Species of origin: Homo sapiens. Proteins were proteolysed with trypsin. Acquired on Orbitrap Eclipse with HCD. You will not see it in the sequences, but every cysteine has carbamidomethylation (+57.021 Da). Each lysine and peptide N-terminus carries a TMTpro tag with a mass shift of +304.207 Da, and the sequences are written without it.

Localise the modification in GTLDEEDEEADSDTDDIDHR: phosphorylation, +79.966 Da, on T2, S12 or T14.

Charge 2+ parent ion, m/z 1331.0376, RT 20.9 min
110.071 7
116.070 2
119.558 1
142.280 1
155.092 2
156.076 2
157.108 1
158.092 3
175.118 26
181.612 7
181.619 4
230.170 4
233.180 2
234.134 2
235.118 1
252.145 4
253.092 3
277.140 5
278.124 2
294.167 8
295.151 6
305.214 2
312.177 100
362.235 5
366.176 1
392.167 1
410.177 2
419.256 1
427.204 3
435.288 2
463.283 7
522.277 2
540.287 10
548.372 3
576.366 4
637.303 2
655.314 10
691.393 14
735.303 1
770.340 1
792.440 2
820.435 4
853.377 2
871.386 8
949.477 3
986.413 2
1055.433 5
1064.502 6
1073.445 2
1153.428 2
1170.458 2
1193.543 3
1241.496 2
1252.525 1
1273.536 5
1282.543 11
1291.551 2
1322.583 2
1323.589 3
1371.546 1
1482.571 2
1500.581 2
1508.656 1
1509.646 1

A fit to y7 at 871.386 and y8 at 986.413 is obtained with S12 and not with T14. The modification must be on S12, not on T2, to fit b2 at 463.283, b4 at 691.393 and b7 at 1064.502. The modification sits at S12, so the peptide is GTLDEEDEEADS(ph)DTDDIDHR.

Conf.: 99%
Annotated peaks: 312.177 -> y2, 175.118 -> y1, 691.393 -> b4, 540.287 -> y4, 655.314 -> y5, 871.386 -> y7, 294.167 -> y2-H2O, 463.283 -> b2, 110.071 -> imm H, 1064.502 -> b7, 295.151 -> y2-NH3, 362.235 -> b1, 1055.433 -> y9-H3PO4, 576.366 -> b3, 820.435 -> b5, 253.092 -> DH internal, 1193.543 -> b8, 427.204 -> y3, 949.477 -> b6, 158.092 -> y1-NH3, 548.372 -> a3, 305.214 -> tag ion, 522.277 -> y4-H2O, 435.288 -> a2, 1241.496 -> y11-H3PO4, 986.413 -> y8, 853.377 -> y7-H2O, 410.177 -> y3-NH3, 637.303 -> y5-H2O, 1322.583 -> b9, 1170.458 -> y10-H3PO4, 792.440 -> a5, 770.340 -> y6, 366.176 -> IDH internal, 157.108 -> y1-H2O, 1508.656 -> b11